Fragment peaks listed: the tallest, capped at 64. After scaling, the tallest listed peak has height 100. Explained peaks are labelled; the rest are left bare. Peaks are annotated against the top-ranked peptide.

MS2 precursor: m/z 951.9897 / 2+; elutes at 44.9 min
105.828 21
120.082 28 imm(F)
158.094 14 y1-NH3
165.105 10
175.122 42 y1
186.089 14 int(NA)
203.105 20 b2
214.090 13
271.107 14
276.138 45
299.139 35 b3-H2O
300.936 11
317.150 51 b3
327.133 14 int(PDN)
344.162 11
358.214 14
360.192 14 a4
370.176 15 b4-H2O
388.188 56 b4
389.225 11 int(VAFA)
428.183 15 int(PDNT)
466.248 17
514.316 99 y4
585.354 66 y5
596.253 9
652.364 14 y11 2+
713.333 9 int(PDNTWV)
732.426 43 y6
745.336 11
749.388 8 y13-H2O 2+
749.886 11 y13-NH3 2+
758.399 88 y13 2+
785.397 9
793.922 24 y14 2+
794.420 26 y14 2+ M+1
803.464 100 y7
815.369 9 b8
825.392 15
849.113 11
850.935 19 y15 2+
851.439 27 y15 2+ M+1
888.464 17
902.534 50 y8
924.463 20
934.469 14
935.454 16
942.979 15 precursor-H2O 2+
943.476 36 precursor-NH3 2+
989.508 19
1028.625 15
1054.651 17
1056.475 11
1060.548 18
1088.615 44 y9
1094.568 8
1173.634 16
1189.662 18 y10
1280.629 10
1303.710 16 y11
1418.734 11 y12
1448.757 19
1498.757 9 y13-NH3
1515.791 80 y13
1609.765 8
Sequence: TTNAPDNTWVAFAPNKR 0.99
PTMs: none | Elemental formula: C84H127N25O26 | Calculated monoisotopic mass: 1901.9384 Da | Explained intensity: 73% | Backbone bonds with an ion: 13 of 16 | Measured neutral mass: 1901.965 Da | Residues whose order the peaks leave open: P14-K16

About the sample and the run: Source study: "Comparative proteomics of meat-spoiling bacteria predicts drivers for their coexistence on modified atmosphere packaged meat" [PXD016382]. Conditions of this sample: material: bacterial cells; medium: meat simulation medium; time: exponential growth phase. The proteins had been digested by trypsin. These are HCD spectra acquired on Q Exactive HF-X.